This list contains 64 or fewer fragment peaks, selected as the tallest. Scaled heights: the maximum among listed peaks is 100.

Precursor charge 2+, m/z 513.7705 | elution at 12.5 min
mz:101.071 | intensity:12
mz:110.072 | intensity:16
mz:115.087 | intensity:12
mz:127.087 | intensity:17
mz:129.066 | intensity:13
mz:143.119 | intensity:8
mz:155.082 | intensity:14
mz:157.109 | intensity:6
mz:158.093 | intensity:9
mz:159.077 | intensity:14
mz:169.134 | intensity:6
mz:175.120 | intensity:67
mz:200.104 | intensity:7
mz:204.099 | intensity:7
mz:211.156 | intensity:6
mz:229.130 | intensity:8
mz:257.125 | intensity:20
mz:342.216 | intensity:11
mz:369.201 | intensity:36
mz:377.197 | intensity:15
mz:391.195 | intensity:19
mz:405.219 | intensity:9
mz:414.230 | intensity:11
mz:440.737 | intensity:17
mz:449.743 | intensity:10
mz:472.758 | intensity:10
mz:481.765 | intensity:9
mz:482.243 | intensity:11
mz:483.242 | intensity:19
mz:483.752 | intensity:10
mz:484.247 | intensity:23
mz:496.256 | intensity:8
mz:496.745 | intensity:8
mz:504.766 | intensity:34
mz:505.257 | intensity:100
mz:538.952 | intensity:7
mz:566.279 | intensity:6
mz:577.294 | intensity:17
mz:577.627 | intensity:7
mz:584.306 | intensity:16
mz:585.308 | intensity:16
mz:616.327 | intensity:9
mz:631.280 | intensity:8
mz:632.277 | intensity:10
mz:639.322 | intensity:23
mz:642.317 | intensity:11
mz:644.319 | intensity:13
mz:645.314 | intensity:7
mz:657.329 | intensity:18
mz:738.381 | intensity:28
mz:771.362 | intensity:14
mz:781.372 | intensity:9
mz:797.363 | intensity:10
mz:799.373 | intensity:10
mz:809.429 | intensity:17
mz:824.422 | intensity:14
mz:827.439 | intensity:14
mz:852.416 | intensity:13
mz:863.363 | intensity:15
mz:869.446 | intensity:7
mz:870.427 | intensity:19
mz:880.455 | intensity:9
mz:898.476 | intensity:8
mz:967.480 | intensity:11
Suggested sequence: RVEC[+57.0215]VHAR 99%
PTMs: carbamidomethylation on C4
Calculated mass: 1025.5189 Da
Matched intensity: 37%
Bond coverage: 6 of 7
From protein: ADAMTS-like protein 1 (ADAMTSL1, Q8N6G6)
Protein positions: 1691-1698
Taxon: Homo sapiens
Neutral mass: 1025.526 Da
Residues the ladder does not order: C4-V5
Peak labels:
110.072	imm(H)
157.109	y1-H2O
158.093	y1-NH3
175.120	y1
229.130	y2-NH3
391.195	b6++
504.766	precursor-H2O++
505.257	precursor-NH3++
616.327	a5
642.317	y5
644.319	b5
771.362	y6
781.372	b6
824.422	a7
852.416	b7
870.427	y7

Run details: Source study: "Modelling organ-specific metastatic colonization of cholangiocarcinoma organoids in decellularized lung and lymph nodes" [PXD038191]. Organism(s): Homo sapiens. The sample: material: decellularized lung tissue. Proteins were cut into peptides with trypsin. Instrument: Orbitrap Fusion Lumos, HCD.